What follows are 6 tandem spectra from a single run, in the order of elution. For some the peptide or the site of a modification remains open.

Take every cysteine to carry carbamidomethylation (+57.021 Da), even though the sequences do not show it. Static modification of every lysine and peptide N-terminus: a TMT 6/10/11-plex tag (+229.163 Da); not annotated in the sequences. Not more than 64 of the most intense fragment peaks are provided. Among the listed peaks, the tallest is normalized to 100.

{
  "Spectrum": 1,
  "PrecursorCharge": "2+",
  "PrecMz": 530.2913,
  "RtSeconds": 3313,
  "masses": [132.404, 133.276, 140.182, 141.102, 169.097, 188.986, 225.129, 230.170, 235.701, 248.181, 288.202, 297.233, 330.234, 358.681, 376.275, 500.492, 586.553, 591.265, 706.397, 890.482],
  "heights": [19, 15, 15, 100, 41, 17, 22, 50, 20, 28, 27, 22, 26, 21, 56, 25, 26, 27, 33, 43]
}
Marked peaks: no assignments
Top hit: no peptide assigned

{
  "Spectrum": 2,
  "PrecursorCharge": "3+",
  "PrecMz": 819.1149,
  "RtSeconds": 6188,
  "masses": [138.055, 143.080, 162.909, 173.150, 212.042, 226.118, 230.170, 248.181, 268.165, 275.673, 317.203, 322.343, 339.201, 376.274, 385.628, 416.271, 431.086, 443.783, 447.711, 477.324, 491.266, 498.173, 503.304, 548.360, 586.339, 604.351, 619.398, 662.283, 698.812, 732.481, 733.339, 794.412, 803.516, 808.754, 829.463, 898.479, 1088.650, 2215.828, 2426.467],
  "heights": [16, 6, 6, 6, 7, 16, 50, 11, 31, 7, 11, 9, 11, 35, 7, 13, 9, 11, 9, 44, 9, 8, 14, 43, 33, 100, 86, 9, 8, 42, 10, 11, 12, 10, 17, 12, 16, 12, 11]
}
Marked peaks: [(143.08, "internal AA"), (226.12, "internal PQ"), (230.17, "tag ion"), (317.20, "b1"), (376.27, "y1"), (416.27, "b2"), (443.78, "y7-H2O++"), (477.32, "y2"), (503.30, "b3"), (548.36, "y3"), (586.34, "b4-H2O"), (604.35, "b4"), (619.40, "y4"), (732.48, "y5"), (803.52, "y6"), (829.46, "b6"), (898.48, "b7-H2O"), (1088.65, "y9-CH4SO")]
Top hit: SVSTPQSTGSAATM(ox)TALAATK
Assignment confidence: good, 90%
Other contenders: none in contention
Modified residues: oxidation on M14
Chemical formula: C97[13C]8H181N25[15N]2O37S
Share of listed intensity explained: 72%

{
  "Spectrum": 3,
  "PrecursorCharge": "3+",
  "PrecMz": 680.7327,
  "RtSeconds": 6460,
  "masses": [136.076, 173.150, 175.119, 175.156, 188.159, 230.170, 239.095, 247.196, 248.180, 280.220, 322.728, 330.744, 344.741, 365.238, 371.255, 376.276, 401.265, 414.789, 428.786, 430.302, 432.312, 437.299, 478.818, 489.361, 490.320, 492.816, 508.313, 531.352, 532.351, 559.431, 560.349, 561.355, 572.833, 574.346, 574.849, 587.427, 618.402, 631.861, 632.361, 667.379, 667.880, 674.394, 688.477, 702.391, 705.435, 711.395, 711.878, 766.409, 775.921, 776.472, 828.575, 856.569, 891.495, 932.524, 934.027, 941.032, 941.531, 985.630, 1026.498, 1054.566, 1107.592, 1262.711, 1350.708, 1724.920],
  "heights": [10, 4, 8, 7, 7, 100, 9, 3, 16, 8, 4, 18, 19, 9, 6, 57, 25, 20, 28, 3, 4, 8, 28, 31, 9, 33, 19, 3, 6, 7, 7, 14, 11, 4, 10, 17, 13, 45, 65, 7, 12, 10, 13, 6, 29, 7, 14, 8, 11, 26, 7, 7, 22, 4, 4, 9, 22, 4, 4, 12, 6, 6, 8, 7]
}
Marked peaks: no assignments
Top hit: unidentified

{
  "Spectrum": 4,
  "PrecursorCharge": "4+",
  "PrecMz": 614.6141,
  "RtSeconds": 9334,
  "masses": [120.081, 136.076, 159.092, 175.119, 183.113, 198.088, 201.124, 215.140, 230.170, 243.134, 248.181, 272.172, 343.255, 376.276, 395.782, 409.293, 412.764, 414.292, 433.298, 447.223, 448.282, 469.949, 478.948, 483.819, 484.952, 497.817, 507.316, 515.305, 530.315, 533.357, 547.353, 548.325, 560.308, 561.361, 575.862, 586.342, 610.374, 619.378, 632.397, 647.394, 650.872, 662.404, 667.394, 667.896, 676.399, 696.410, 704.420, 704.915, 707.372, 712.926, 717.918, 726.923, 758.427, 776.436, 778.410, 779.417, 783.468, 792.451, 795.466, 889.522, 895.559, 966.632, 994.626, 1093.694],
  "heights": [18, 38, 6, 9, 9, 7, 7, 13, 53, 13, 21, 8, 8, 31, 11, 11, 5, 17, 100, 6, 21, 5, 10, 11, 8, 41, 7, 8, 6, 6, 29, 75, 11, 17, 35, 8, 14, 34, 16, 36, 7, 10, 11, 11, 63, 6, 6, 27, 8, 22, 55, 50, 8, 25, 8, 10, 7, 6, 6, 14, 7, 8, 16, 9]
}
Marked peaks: no assignments
Top hit: unassigned

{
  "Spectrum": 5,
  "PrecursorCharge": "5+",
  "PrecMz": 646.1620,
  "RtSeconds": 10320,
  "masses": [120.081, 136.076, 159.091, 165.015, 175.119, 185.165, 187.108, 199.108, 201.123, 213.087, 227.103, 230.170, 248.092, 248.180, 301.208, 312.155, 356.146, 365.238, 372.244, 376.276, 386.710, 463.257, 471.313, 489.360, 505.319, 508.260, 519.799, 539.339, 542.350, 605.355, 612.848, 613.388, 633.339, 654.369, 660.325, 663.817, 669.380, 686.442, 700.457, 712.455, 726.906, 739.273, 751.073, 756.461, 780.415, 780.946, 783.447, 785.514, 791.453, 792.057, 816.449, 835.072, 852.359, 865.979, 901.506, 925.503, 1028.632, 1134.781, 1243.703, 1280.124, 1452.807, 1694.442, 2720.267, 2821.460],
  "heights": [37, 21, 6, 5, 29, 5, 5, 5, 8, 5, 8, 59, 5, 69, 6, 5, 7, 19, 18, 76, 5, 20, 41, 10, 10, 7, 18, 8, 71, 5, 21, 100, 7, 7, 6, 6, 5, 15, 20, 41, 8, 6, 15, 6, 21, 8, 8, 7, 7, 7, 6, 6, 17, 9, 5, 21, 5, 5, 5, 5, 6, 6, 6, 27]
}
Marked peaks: no assignments
Top hit: not identified

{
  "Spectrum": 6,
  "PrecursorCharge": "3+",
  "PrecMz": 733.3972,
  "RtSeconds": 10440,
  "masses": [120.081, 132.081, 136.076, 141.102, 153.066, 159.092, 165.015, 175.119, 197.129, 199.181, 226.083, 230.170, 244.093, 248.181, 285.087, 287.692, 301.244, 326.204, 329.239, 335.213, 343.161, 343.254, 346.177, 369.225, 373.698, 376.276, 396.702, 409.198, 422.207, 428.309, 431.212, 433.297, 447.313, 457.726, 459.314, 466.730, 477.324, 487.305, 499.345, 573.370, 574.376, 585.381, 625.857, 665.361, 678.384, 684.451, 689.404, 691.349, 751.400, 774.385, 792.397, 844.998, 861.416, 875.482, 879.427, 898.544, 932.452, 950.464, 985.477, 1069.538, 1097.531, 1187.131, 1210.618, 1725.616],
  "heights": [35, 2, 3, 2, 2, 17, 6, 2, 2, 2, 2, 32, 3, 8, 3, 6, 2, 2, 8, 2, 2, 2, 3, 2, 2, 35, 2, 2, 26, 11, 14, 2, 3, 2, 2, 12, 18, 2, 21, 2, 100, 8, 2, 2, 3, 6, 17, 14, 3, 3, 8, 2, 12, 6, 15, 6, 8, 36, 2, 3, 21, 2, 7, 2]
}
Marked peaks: no assignments
Top hit: no peptide assigned

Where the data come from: The sample is from Homo sapiens. Enzymatic digestion was performed using trypsin. The instrument was Q Exactive, and the fragmentation method was HCD.